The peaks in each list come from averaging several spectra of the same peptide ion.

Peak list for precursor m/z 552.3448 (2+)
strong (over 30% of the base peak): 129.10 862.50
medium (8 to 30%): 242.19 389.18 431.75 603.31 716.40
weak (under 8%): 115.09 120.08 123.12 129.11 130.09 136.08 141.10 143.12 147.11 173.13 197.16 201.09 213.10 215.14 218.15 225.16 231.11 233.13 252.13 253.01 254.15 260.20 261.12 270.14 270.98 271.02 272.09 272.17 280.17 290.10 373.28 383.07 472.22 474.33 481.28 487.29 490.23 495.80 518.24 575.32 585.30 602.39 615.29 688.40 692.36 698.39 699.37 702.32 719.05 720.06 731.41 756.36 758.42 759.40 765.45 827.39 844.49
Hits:
  IKPYQTLIK (near certain, 99%)
Molecular formula: C53H90N12O13
Matched intensity: 77%
Backbone bonds with an ion: 8 of 8
From protein: Lysozyme g-like protein 2 (LYG2, Q86SG7)
Position in protein: 77-85
Protein's organism: Homo sapiens
Order not shown by the fragments: none
Annotation: 147.11 = y1 | 260.20 = y2 | 373.28 = y3 | 474.33 = y4 | 602.39 = y5 | 765.45 = y6 | 862.50 = y7 | 431.75 = y7++ | 495.80 = y8++ | 242.19 = b2 | 731.41 = b6 | 844.49 = b7 | 129.10 = y1-H2O | 130.09 = y1-NH3 | 487.29 = y8-NH3++ | 225.16 = b2-NH3 | 215.14 = internal-TL | 233.13 = internal-PY-CO | 261.12 = internal-PY | 389.18 = internal-PYQ | 490.23 = internal-PYQT | 603.31 = internal-PYQTL | 716.40 = internal-PYQTLI | 136.08 = immonium Y

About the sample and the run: Biological source: Homo sapiens. Method used for fragmentation: HCD.